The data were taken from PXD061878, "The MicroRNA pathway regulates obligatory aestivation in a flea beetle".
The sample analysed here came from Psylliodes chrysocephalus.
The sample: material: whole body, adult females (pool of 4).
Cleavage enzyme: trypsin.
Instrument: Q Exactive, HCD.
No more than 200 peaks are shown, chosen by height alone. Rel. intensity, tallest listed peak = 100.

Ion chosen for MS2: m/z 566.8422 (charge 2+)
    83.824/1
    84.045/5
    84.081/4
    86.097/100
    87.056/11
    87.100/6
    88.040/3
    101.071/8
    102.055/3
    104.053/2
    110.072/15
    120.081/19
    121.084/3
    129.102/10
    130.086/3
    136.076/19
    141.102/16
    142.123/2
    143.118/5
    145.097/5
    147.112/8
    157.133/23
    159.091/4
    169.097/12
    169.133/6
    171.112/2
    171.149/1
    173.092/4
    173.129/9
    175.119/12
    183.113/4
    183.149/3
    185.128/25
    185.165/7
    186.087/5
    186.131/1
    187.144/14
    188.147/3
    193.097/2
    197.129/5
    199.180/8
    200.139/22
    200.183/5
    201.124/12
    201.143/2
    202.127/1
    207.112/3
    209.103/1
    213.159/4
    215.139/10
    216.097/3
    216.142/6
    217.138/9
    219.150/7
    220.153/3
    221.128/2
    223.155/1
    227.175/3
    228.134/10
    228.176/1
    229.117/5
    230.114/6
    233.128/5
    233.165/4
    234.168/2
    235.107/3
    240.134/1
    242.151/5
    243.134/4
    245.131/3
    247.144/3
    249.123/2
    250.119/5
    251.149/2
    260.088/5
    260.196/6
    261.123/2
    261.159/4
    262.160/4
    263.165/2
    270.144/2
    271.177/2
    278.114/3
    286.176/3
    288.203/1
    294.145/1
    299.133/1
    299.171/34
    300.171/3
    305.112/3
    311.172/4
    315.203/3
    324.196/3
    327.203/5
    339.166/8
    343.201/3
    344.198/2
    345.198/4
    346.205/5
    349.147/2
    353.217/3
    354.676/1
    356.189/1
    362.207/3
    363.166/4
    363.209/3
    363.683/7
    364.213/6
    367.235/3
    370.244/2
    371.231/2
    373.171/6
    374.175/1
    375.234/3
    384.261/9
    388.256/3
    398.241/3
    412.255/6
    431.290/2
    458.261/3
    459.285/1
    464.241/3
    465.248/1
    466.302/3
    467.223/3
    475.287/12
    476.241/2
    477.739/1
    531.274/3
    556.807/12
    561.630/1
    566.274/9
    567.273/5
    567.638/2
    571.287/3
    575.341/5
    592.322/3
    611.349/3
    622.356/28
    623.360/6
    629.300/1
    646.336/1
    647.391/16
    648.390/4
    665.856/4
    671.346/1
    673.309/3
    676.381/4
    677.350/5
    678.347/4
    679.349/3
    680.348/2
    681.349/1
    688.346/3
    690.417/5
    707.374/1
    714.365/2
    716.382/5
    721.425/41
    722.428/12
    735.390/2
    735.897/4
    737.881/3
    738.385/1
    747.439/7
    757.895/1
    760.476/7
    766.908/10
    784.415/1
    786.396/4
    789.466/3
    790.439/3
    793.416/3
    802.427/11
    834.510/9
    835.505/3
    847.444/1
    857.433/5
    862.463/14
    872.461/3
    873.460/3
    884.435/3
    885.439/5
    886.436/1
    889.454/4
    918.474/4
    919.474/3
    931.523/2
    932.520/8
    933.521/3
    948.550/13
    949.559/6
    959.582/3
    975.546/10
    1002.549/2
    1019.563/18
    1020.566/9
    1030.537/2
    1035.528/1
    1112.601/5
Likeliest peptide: LANIVFSQLK (0.99)
Modifications: none | Precursor error: +4.1 ppm | Matched intensity: 37% | Bonds covered: 8 of 9 | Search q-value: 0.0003 | Protein's organism: Psylliodes chrysocephalus | Precursor neutral mass: 1131.670 Da | Order not shown by the fragments: L1-A2
Ions assigned:
imm L/I 86.097
y6 721.425
b3 299.171
y5 622.356
b2 185.128
a2 157.133
imm F 120.081
y8 948.550
y6 13C 722.428
y4 475.287
imm N 87.056
y1-H2O 129.102
y7 834.510
a4 384.261
y1 147.112
imm Q 101.071
imm L/I 13C 87.100
y5 13C 623.360
y2 260.196
y8 13C 949.559
b4 412.255
imm Q-NH3 84.045
internal NIV 327.203
imm K-NH3 84.081
internal FSQ 363.166
y3 388.256
y1-NH3 130.086
imm F 13C 121.084
y4-NH3 458.261
internal ANIV 398.241
a3 271.177
y8-NH3 931.523
y3-NH3 371.231
y3-H2O 370.244
b2 13C 186.131